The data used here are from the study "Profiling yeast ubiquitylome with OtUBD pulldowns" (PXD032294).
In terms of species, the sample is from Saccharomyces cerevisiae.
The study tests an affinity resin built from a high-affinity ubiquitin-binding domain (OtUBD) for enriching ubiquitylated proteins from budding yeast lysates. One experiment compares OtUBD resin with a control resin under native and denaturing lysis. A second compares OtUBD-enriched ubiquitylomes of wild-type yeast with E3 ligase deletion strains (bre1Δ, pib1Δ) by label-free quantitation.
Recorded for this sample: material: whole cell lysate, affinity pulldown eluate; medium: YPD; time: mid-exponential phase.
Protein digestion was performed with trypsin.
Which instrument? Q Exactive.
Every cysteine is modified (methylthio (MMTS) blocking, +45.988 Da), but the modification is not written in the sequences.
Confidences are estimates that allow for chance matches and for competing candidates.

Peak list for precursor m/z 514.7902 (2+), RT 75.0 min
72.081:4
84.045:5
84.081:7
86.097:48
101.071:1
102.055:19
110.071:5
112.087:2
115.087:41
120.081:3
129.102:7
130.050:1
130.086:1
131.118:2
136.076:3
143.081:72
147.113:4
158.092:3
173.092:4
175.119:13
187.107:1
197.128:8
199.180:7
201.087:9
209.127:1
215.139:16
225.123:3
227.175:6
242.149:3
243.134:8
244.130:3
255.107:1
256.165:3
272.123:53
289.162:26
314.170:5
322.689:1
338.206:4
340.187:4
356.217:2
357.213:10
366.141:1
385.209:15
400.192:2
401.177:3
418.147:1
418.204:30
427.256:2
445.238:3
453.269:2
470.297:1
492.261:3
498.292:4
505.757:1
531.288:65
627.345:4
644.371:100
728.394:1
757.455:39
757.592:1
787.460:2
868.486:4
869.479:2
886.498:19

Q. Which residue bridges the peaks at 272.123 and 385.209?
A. The peaks are 113.086 apart, matching leucine or isoleucine (L/I) with residue mass 113.084.

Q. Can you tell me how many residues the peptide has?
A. Residues: 9.

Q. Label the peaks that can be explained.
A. y1 at 175.119 | y2 at 289.162 | y3 at 418.204 | y4 at 531.288 | y5 at 644.371 | y5²⁺ at 322.689 | y6 at 757.455 | y7 at 886.498 | b2 at 143.081 | b3 at 272.123 | b4 at 385.209 | b5 at 498.292 | y1-NH3 at 158.092 | y3-H2O at 400.192 | y3-NH3 at 401.177 | y5-NH3 at 627.345 | y7-H2O at 868.486 | y7-NH3 at 869.479 | a2 at 115.087 | a3 at 244.130 | a4 at 357.213 | a5 at 470.297 | AE-CO internal at 173.092 | IL-CO internal at 199.180 | AE internal at 201.087 | EI-CO internal at 215.139 | EI-H2O internal at 225.123 | IL internal at 227.175 | EI internal at 243.134 | AEI internal at 314.170 | EIL-H2O internal at 338.206 | EIL internal at 356.217 | AEIL internal at 427.256 | Imm-E-H2O at 84.045 | Imm-L/I at 86.097 | Imm-E at 102.055 | Imm-R-NH3 at 112.087

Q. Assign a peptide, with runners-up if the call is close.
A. AAEILLENR - 99%

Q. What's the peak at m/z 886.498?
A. The ion at m/z 886.498 is y7, corresponding to the last 7 residues (EILLENR), charge 1+.